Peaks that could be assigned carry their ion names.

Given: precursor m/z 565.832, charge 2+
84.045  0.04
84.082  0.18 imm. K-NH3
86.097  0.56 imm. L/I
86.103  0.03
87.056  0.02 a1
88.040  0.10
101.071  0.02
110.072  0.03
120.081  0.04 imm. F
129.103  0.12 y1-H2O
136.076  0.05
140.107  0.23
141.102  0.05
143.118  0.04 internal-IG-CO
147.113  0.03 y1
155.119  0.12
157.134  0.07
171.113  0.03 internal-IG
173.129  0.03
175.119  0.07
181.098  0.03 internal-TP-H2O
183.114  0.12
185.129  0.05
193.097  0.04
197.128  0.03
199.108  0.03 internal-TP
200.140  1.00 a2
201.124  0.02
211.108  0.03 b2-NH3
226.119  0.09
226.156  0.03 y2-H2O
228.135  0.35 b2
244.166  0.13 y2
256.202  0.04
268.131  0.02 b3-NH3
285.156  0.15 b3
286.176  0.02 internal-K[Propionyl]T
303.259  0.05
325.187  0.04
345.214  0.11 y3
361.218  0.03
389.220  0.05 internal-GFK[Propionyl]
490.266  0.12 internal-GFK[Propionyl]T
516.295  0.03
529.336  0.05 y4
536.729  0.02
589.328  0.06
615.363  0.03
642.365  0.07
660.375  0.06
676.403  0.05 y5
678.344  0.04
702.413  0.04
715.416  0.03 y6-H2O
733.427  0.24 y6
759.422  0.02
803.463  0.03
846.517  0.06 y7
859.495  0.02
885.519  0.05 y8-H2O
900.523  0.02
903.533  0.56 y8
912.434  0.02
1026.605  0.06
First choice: NIGLGFK[Propionyl]TPK, 90%
Modified residues: propionylation on K7; Elemental formula: C53H87N13O14; Calculated mass: 1129.6495 Da; Bonds covered: 8 of 9; Species: Homo sapiens; Precursor neutral mass: 1129.649 Da

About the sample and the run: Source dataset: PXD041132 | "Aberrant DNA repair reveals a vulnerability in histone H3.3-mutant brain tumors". In terms of species, the sample is from Homo sapiens. Experimental condition: strain: U2OS; material: cells (histone gel bands from total extract). Peptides were produced with trypsin as the protease. Note that the data were acquired on Q Exactive HF with HCD fragmentation.